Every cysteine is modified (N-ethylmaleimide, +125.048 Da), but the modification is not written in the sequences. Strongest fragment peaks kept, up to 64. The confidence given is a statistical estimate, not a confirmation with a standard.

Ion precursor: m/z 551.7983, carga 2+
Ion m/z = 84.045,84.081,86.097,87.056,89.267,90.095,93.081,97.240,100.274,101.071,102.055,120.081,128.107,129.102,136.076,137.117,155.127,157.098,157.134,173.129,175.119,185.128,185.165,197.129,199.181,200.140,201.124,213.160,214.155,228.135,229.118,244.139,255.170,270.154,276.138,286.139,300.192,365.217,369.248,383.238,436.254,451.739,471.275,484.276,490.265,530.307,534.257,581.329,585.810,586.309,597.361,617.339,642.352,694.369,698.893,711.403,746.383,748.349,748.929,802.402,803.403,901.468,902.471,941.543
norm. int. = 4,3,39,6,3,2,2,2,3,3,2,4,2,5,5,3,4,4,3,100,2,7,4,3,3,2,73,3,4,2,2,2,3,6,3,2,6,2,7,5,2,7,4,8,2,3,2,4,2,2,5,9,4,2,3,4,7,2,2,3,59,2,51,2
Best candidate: SLVGESFLDK[Label:13C(6)15N(2)] (confident)
Mods: a heavy SILAC label on K10; Monoisotopic mass: 1101.5797 Da; Precursor mass error: +2.1 ppm; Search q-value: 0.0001; Protein: Small ribosomal subunit protein mS39 (Ptcd3, A1Z9A8); Protein positions: 643-652; Taxon: Drosophila melanogaster; Observed mass: 1101.582 Da; Order not shown by the fragments: S1-L2
Marked peaks: 84.045 -> Imm-E-H2O, 86.097 -> Imm-L/I, 102.055 -> Imm-E, 120.081 -> Imm-F, 129.102 -> VG-CO internal, 137.117 -> y1-H2O, 155.127 -> y1, 157.098 -> VG internal, 173.129 -> a2, 185.165 -> LV-CO internal, 201.124 -> b2, 213.160 -> LV internal, 229.118 -> LD internal, 270.154 -> y2, 286.139 -> VGE internal, 300.192 -> b3, 383.238 -> y3, 451.739 -> y8++, 530.307 -> y4, 617.339 -> y5, 746.383 -> y6, 803.403 -> y7, 902.471 -> y8

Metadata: The biological material was derived from Drosophila melanogaster. The sample: strain: S2R+; material: cells; silac mix: Hakai knockdown (heavy) vs lacZ control knockdown (light), forward. The proteins had been digested by trypsin. The fragmentation method was HCD, and the measurements were made on Q Exactive Plus.